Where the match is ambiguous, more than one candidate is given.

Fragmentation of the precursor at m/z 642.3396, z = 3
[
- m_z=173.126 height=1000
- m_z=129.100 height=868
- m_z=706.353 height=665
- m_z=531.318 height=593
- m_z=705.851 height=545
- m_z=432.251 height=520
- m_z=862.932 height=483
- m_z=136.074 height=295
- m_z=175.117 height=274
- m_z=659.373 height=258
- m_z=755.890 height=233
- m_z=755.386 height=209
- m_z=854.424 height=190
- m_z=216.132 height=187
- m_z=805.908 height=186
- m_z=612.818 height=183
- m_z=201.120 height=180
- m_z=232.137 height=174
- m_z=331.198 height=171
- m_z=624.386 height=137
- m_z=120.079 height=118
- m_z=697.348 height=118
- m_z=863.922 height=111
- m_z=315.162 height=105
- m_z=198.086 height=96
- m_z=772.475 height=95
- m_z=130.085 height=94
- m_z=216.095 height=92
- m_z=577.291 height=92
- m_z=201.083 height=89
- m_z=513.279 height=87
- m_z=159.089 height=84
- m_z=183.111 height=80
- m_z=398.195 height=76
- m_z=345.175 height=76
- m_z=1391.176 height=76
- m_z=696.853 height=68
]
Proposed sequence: SLNTVWAQHLSEEVRR
Estimated confidence: fairly high
Mods: none
Formula: C83H133N27O26
Calculated mass: 1923.9915 Da
Precursor error: +2.8 ppm
Bonds covered: 6 of 15
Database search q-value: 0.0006
Assigned peaks: {"W immonium": 159.089, "a2": 173.126, "y1": 175.117, "b2-H2O": 183.111, "b2": 201.120, "b3": 315.162, "b4-H2O": 398.195, "y10 2+": 612.818, "y11-H2O 2+": 696.853, "y11-NH3 2+": 697.348, "y11 2+": 705.851, "y11 2+ iso1": 706.353, "y12 2+": 755.386, "y12 2+ iso1": 755.890, "y13 2+": 805.908, "y14-NH3 2+": 854.424, "y14 2+": 862.932}

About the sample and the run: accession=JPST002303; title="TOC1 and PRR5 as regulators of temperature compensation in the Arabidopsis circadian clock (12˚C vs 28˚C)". Organism(s): Arabidopsis thaliana. Digested with trypsin. Acquired on Orbitrap Exploris 480 with HCD.